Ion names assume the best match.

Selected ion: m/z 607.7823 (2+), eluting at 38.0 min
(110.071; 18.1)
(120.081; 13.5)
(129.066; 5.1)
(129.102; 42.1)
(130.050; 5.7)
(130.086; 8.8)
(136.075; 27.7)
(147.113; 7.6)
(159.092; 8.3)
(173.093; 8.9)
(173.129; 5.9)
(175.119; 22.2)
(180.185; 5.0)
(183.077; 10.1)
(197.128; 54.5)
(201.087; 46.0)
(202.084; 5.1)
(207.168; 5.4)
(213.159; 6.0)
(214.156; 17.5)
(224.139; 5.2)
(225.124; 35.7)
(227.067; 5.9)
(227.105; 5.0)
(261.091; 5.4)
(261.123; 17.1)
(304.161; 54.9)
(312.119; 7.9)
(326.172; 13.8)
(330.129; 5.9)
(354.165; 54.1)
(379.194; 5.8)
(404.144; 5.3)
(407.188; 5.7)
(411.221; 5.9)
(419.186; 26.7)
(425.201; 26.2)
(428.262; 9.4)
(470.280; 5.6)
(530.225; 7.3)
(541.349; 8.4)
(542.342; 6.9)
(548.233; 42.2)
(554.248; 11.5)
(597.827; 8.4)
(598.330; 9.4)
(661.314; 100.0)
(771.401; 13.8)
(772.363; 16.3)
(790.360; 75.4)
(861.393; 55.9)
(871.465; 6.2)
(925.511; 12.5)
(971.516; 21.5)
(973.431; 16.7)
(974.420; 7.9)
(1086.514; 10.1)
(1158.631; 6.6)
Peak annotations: 173.09 is int(EA-CO); 175.12 is y1; 183.08 is int(EA-H2O); 197.13 is a2; 201.09 is int(EA); 225.12 is b2; 304.16 is y2; 312.12 is int(EAE-H2O); 326.17 is a3; 330.13 is int(EAE); 354.17 is b3; 407.19 is b4-H2O; 419.19 is y3; 425.20 is b4; 530.23 is y4-H2O; 548.23 is y4; 554.25 is b5; 661.31 is y5; 790.36 is y6; 861.39 is y7
Peptide: (pyro)-ELEAELEDER
Posterior probability: 0.75
Neutral mass: 1213.550 Da

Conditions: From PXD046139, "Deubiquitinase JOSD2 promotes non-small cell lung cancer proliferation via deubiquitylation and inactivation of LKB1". Biological source: Homo sapiens. The study asks how the deubiquitinase JOSD2 promotes non-small cell lung cancer growth, and it identifies LKB1 as a substrate whose kinase activity JOSD2 suppresses. Recorded for this sample: material: cell lysate affinity pull-down. Digest: trypsin. Acquisition details: instrument Q Exactive Plus, fragmentation HCD.